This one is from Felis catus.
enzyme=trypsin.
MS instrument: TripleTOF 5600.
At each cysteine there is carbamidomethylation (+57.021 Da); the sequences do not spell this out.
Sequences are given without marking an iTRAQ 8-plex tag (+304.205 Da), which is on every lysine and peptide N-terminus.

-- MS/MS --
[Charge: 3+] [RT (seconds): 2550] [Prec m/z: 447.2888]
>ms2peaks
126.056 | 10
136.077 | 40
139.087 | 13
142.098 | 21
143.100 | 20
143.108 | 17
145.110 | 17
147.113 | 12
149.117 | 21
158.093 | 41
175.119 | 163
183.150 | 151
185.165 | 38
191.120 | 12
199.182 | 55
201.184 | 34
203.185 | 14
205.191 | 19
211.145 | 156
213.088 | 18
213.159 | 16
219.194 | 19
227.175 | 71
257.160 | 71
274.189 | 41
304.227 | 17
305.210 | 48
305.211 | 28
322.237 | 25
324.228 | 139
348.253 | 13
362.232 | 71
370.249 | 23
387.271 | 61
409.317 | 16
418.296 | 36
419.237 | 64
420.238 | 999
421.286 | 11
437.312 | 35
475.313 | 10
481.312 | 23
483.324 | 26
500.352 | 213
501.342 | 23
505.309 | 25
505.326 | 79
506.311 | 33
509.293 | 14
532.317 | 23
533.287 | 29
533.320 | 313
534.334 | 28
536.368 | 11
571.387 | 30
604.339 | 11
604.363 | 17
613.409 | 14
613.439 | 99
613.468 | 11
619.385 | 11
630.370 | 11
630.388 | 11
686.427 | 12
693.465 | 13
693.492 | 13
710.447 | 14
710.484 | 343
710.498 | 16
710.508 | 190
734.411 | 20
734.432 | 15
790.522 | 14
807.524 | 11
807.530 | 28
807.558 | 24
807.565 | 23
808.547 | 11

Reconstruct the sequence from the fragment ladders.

The precursor is at m/z 447.2888, its charge is 3+, and its neutral mass is 1338.845 Da.

Stepping through the y ions from the C-terminus, beginning from water plus a proton (19.018):
y1 175.119: +156.101 = R
y2 274.189: +99.070 = V
y3 387.271: +113.082 = L/I
y4 500.352: +113.081 = L/I
y5 613.439: +113.087 = L/I
y6 710.498: +97.059 = P
y7 807.558: +97.060 = P
Spacing between the final y ion and MH+: 532.29 = a mass that would fit M + P, or N + N, after taking off the terminal +304.21

Take a proton (1.007) as the start and read the b series from the N-terminus:
b1 420.238: +419.231 = D with the terminal +304.21
b2 533.320: +113.082 = L/I
b3 630.370: +97.050 = P

Peptide match DLPPILLVR; calc. mass 1338.854 Da. The masses do not tell L from I, so that choice is not read from the ladders.

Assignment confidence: high
Peak labels: y1-NH3 = 158.093 | y1 = 175.119 | int(LP-CO) = 183.150 | int(LV-CO) = 185.165 | int(IL-CO) = 199.182 | int(LP) = 211.145 | int(LV) = 213.159 | int(IL) = 227.175 | y2-NH3 = 257.160 | y2 = 274.189 | cleaved tag = 305.211 | int(PIL) = 324.228 | y3-NH3 = 370.249 | y3 = 387.271 | b1 = 420.238 | int(PILL) = 437.312 | y4-NH3 = 483.324 | y4 = 500.352 | a2 = 505.326 | b2 = 533.320 | y5 = 613.439 | b3 = 630.370 | y6-NH3 = 693.465 | y6 = 710.498 | y7-NH3 = 790.522 | y7 = 807.558